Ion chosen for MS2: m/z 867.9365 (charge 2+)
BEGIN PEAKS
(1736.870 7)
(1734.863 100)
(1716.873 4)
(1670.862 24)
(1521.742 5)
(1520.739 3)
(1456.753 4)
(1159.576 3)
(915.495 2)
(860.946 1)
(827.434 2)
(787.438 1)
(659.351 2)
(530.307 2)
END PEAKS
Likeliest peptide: TITM[Oxidation]LDEQKEQLNR (90%)
Theoretical neutral mass: 1733.8618 Da | Intensity explained: 74% | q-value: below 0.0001 | Source protein: Synaptosomal-associated protein 23 (SNAP23, O00161) | Observed mass: 1733.858 Da | Order not shown by the fragments: T1-I2, T3-L5, D6-E7, Q11-R14
Matched peaks: y4 at 530.31, y5 at 659.35, y6 at 787.44, y7 at 915.50, y9 at 1159.58, y12 at 1520.74, y12 iso1 at 1521.74, precursor at 1734.86

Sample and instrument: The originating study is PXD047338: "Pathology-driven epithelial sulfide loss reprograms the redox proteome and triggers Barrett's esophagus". Origin (species): Homo sapiens. Conditions of this sample: material: esophageal biopsy. Protein digestion was performed with trypsin. The instrument used was timsTOF Pro 2.